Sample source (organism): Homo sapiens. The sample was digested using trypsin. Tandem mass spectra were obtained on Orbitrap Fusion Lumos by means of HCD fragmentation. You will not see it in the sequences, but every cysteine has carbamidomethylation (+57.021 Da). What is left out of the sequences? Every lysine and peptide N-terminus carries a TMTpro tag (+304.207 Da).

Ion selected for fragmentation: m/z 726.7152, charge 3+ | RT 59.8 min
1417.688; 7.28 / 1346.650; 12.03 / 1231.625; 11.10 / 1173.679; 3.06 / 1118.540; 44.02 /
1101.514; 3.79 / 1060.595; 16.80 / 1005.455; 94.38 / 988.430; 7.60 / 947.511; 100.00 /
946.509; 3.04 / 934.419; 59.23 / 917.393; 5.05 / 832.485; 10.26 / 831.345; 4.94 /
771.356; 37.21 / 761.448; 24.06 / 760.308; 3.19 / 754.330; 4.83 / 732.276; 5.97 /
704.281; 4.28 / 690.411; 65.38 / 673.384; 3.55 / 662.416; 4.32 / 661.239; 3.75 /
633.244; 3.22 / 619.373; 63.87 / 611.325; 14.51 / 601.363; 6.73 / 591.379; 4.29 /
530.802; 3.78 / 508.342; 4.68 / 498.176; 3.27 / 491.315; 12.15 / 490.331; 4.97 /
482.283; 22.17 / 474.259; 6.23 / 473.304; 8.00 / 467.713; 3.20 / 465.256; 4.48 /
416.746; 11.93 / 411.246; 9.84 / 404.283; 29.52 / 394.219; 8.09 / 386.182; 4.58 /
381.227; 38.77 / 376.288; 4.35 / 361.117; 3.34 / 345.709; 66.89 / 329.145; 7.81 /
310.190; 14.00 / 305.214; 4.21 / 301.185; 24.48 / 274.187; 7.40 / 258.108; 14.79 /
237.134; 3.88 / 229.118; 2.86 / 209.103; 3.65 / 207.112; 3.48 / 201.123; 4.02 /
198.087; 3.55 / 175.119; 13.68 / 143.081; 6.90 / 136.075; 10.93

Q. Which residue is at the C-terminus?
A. R, that is, arginine.

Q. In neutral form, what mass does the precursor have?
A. 2177.124 Da, obtained as 3 × (m/z − 1.00728).

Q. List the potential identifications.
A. VSQAAADLLAYCEAHVR [99%]

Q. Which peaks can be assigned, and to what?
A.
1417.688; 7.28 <y12> / 1346.650; 12.03 <y11> / 1231.625; 11.10 <y10> / 1173.679; 3.06 <b9> / 1118.540; 44.02 <y9> /
1101.514; 3.79 <y9-17> / 1060.595; 16.80 <b8> / 1005.455; 94.38 <y8> / 988.430; 7.60 <y8-17> / 947.511; 100.00 <b7> /
946.509; 3.04 <?> / 934.419; 59.23 <y7> / 917.393; 5.05 <y7-17> / 832.485; 10.26 <b6> / 831.345; 4.94 <?> /
771.356; 37.21 <y6> / 761.448; 24.06 <b5> / 760.308; 3.19 <?> / 754.330; 4.83 <y6-17> / 732.276; 5.97 <?> /
704.281; 4.28 <?> / 690.411; 65.38 <b4> / 673.384; 3.55 <b4-17> / 662.416; 4.32 <a4> / 661.239; 3.75 <?> /
633.244; 3.22 <?> / 619.373; 63.87 <b3> / 611.325; 14.51 <y5> / 601.363; 6.73 <b3-18> / 591.379; 4.29 <a3> /
530.802; 3.78 <?> / 508.342; 4.68 <?> / 498.176; 3.27 <int(CEAH)> / 491.315; 12.15 <b2> / 490.331; 4.97 <?> /
482.283; 22.17 <y4> / 474.259; 6.23 <?> / 473.304; 8.00 <b2-18> / 467.713; 3.20 <y7^2+> / 465.256; 4.48 <y4-17> /
416.746; 11.93 <?> / 411.246; 9.84 <y3> / 404.283; 29.52 <b1> / 394.219; 8.09 <y3-17> / 386.182; 4.58 <y6^2+> /
381.227; 38.77 <?> / 376.288; 4.35 <a1> / 361.117; 3.34 <int(CEA)> / 345.709; 66.89 <?> / 329.145; 7.81 <int(AAAD)> /
310.190; 14.00 <?> / 305.214; 4.21 <intact tag> / 301.185; 24.48 <?> / 274.187; 7.40 <y2> / 258.108; 14.79 <int(AAD)> /
237.134; 3.88 <int(HV)> / 229.118; 2.86 <int(DL)> / 209.103; 3.65 <int(AH)> / 207.112; 3.48 <?> / 201.123; 4.02 <int(DL-28)> /
198.087; 3.55 <?> / 175.119; 13.68 <y1> / 143.081; 6.90 <int(AA)> / 136.075; 10.93 <immonium Y>

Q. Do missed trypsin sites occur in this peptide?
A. Count: 0.